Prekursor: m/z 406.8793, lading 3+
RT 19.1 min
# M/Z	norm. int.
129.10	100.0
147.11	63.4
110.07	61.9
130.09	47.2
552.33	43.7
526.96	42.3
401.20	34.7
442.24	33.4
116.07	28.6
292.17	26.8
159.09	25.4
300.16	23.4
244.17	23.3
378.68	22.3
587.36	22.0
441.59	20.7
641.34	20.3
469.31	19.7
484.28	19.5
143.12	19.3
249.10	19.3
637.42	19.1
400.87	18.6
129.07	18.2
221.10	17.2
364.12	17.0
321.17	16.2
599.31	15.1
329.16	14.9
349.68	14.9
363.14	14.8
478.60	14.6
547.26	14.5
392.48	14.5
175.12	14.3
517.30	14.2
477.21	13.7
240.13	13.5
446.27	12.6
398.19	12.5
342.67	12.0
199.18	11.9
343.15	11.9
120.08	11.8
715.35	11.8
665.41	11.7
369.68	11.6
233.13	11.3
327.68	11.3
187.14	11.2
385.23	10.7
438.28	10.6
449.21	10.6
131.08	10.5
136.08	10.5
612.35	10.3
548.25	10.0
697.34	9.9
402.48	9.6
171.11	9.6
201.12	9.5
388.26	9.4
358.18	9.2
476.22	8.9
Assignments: y1 (147.11) | y3 (388.26) | y4 (517.30) | y5^2+ (327.68) | y1-H2O (129.10) | y1-NH3 (130.09) | b2-NH3 (249.10) | b3-H2O (363.14) | b3-NH3 (364.12) | b4-H2O (476.22) | b4-NH3 (477.21) | b5-H2O (547.26) | b5-NH3 (548.25) | b6-H2O^2+ (342.67) | b6-NH3^2+ (343.15) | prec-H2O^3+ (400.87) | prec-NH3^3+ (401.20) | immonium H (110.07)
Candidate: QHDIAHELQK, 90%
Modified residues: none
Formula: C52H83N17O17
Precursor error: +0.6 ppm
Explained intensity: 38%
Backbone bonds with an ion: 4 of 9
From protein: ATP synthase F(0) complex subunit e, mitochondrial (A0A0F7SNT5)
Protein positions: 31-40
Taxon: Phaffia rhodozyma
Stretches of unproven order: Q1-A5, L8-Q9

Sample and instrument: The sample under study is from Phaffia rhodozyma. Recorded for this sample: strain: CBS 6938; genotype: wild type; material: cells; time: 12 h culture; extract: K-ε-GG ubiquitin remnant peptide enrichment. enzyme=trypsin. The peptide ions were fragmented by HCD; the mass spectrometer was Q Exactive HF-X.